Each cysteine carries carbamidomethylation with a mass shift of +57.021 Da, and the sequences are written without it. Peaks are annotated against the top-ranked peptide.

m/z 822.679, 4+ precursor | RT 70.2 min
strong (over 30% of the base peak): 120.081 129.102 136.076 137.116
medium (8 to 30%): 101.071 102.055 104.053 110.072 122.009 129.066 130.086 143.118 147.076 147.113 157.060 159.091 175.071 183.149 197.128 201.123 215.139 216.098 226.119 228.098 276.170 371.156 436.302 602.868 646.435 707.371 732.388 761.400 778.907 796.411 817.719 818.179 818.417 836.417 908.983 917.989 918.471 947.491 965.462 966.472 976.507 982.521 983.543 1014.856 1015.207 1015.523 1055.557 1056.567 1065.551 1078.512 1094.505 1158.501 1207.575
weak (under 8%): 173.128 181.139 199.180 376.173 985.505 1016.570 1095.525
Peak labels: 147.113 is y1; 197.128 is y3 2+; 707.371 is y6; 836.417 is y7; 965.462 is y8; 1094.505 is y9; 1207.575 is y10; 732.388 is y12 2+; 1055.557 is y17 2+; 985.505 is y25 3+; 778.907 is y27 4+; 175.071 is b2; 1078.512 is b11; 976.507 is b18 2+; 129.102 is y1-H2O; 130.086 is y1-NH3; 157.060 is b2-H2O; 228.098 is b3-H2O; 147.076 is a2; 818.179 is p-NH3 4+; 101.071 is imm. Q; 102.055 is imm. E; 120.081 is imm. F; 966.472 is y8 iso1
Assignment: SSASDGFKANLVFKEIEKKLEEEGEQFVK isolated at M+1 (90%)
Modified residues: none; Calculated mass: 3285.6769 Da; Intensity explained: 46%; Protein: Sterol carrier protein 2 (SCP2, P22307); Location: 425-453; Protein's organism: Homo sapiens; Precursor neutral mass: 3286.687 Da (M+1 peak)

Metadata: Biological source: Homo sapiens. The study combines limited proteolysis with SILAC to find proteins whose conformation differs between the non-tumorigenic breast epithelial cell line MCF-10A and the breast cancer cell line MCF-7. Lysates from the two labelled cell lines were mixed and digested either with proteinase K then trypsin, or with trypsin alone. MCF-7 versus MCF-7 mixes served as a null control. Experimental condition: strain: MCF-7; material: cell lysate; method: SILAC, Q Exactive; silac pair: MCF-7 vs MCF-7 control. Fragment ions were generated by HCD.